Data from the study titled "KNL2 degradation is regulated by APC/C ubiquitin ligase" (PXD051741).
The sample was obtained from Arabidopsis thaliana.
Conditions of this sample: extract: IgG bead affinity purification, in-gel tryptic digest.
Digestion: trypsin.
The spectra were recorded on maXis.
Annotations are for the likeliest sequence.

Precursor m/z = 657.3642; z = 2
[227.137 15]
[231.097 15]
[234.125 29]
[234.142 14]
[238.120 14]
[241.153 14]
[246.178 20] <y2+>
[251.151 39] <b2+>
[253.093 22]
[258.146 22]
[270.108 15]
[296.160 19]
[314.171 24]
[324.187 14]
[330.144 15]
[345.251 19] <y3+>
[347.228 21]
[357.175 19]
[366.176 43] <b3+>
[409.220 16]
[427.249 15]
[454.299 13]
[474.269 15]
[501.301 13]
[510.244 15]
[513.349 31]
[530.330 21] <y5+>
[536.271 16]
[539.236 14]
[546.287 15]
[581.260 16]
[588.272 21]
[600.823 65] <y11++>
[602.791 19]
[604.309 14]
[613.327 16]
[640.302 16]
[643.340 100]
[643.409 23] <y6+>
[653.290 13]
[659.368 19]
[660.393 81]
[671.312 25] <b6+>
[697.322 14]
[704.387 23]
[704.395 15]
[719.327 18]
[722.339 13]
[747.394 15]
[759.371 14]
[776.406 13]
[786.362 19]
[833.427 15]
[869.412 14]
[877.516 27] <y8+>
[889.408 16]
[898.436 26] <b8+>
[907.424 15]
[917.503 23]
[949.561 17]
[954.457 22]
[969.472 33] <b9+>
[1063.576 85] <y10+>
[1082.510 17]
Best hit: IHDASFLNAVVK [0.99]
Calculated mass: 1312.7139 Da
Matched intensity: 29%
Bonds covered: 9 of 11
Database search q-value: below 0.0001
Residues whose order the peaks leave open: S5-F6, V11-K12